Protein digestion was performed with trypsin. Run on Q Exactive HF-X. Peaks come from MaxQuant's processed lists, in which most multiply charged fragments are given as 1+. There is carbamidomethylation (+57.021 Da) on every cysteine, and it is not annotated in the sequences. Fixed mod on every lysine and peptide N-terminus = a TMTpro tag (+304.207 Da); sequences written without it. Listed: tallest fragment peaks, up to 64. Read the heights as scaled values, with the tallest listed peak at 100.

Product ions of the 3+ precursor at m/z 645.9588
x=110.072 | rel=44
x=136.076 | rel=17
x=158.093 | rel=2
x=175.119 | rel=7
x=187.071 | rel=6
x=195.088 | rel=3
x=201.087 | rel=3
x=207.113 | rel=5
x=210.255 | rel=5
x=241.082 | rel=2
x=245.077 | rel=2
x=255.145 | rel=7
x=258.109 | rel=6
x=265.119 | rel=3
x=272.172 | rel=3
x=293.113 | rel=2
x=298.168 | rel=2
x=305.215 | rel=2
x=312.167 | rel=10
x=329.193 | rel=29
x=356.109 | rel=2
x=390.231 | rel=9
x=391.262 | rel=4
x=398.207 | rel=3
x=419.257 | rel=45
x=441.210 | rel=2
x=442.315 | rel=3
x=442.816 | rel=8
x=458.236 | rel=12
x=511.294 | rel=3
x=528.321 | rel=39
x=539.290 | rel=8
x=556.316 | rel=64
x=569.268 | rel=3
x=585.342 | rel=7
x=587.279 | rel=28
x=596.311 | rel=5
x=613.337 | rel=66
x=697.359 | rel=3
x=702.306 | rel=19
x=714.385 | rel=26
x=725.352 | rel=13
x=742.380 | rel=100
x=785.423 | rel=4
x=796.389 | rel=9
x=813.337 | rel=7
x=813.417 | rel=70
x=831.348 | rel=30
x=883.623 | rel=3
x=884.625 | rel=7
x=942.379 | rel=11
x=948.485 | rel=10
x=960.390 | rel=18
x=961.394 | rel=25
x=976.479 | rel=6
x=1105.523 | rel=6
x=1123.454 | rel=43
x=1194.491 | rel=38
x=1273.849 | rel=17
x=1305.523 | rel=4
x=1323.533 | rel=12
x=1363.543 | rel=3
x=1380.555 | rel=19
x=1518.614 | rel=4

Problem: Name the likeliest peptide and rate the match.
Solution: NHGEAYEEDEEGPR
Probability correct: 99%
Other possibilities: none

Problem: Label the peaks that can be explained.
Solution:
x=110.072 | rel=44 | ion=immonium H
x=136.076 | rel=17 | ion=immonium Y
x=158.093 | rel=2 | ion=y1-NH3
x=175.119 | rel=7 | ion=y1
x=187.071 | rel=6 | ion=internal GE
x=195.088 | rel=3 | ion=internal HG
x=201.087 | rel=3 | ion=internal EA
x=207.113 | rel=5 | ion=unassigned
x=210.255 | rel=5 | ion=unassigned
x=241.082 | rel=2 | ion=unassigned
x=245.077 | rel=2 | ion=internal ED
x=255.145 | rel=7 | ion=y2-NH3
x=258.109 | rel=6 | ion=internal GEA
x=265.119 | rel=3 | ion=internal YE-CO
x=272.172 | rel=3 | ion=y2
x=293.113 | rel=2 | ion=internal YE
x=298.168 | rel=2 | ion=b3-H2O++
x=305.215 | rel=2 | ion=tag ion
x=312.167 | rel=10 | ion=y3-NH3
x=329.193 | rel=29 | ion=y3
x=356.109 | rel=2 | ion=unassigned
x=390.231 | rel=9 | ion=unassigned
x=391.262 | rel=4 | ion=a1
x=398.207 | rel=3 | ion=b5-H2O++
x=419.257 | rel=45 | ion=b1
x=441.210 | rel=2 | ion=y4-NH3
x=442.315 | rel=3 | ion=unassigned
x=442.816 | rel=8 | ion=unassigned
x=458.236 | rel=12 | ion=y4
x=511.294 | rel=3 | ion=unassigned
x=528.321 | rel=39 | ion=a2
x=539.290 | rel=8 | ion=b2-NH3
x=556.316 | rel=64 | ion=b2
x=569.268 | rel=3 | ion=y5-H2O
x=585.342 | rel=7 | ion=a3
x=587.279 | rel=28 | ion=y5
x=596.311 | rel=5 | ion=b3-NH3
x=613.337 | rel=66 | ion=b3
x=697.359 | rel=3 | ion=unassigned
x=702.306 | rel=19 | ion=y6
x=714.385 | rel=26 | ion=a4
x=725.352 | rel=13 | ion=b4-NH3
x=742.380 | rel=100 | ion=b4
x=785.423 | rel=4 | ion=a5
x=796.389 | rel=9 | ion=b5-NH3
x=813.337 | rel=7 | ion=y7-H2O
x=813.417 | rel=70 | ion=b5
x=831.348 | rel=30 | ion=y7
x=883.623 | rel=3 | ion=unassigned
x=884.625 | rel=7 | ion=unassigned
x=942.379 | rel=11 | ion=y8-H2O
x=948.485 | rel=10 | ion=a6
x=960.390 | rel=18 | ion=y8
x=961.394 | rel=25 | ion=unassigned
x=976.479 | rel=6 | ion=b6
x=1105.523 | rel=6 | ion=b7
x=1123.454 | rel=43 | ion=y9
x=1194.491 | rel=38 | ion=y10
x=1273.849 | rel=17 | ion=unassigned
x=1305.523 | rel=4 | ion=y11-H2O
x=1323.533 | rel=12 | ion=y11
x=1363.543 | rel=3 | ion=unassigned
x=1380.555 | rel=19 | ion=y12
x=1518.614 | rel=4 | ion=unassigned